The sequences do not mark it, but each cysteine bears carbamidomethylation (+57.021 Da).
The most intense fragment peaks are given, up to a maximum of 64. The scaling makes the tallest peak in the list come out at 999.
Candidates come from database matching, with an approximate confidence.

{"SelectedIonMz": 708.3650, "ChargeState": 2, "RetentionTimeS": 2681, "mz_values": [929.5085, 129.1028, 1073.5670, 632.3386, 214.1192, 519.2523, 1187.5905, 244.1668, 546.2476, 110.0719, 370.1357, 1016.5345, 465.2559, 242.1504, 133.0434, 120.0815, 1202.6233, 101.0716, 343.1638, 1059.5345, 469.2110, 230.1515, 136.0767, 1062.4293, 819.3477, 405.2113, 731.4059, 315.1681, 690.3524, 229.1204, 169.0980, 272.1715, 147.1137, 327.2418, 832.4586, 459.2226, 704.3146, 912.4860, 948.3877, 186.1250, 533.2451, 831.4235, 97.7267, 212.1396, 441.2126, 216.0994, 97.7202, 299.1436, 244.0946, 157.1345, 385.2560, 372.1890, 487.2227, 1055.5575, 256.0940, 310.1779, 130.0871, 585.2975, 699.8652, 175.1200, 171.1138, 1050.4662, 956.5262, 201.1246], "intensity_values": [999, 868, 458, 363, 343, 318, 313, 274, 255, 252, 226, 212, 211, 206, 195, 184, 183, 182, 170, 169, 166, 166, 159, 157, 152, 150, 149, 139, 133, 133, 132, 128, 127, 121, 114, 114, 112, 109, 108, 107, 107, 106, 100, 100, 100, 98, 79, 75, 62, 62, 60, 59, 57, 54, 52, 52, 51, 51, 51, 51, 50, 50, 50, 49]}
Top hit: GGVEGSPTVLNSNGK, confident, 99%
Mods: none
Theoretical neutral mass: 1414.7052 Da
Error: +7.2 ppm
Explained intensity: 53%
Bonds covered: 10 of 14
Cleavage: one end was not made by the enzyme
Order not fixed by the main ion series: G1-V3, S12-G14
Identified fragments:
147.1137	y1
405.2113	y4
519.2523	y5
632.3386	y6
731.4059	y7
832.4586	y8
929.5085	y9
465.2559	y9^2
1016.5345	y10
1073.5670	y11
1202.6233	y12
214.1192	b3
343.1638	b4
487.2227	b6
129.1028	y1-H2O
130.0871	y1-NH3
912.4860	y9-NH3
1055.5575	y11-H2O
469.2110	b6-H2O
186.1250	a3
315.1681	a4
459.2226	a6
201.1246	TV internal
229.1204	VE internal

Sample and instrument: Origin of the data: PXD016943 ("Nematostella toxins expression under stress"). The sample was taken from Nematostella vectensis. Three female polyps per tube frozen in liquid nitrogen, lysed in 8 M urea/400 mM ammonium bicarbonate, centrifuged, BCA assay; 10 µg protein analysed by LC-MS/MS on Q Exactive Plus, label-free quantification, technical triplicates. Sample conditions: material: whole polyps (3 females pooled); strain: North Carolina population; treatment: control (20 °C, normal conditions). Enzymatic digestion was performed using trypsin. Spectra were acquired by HCD fragmentation.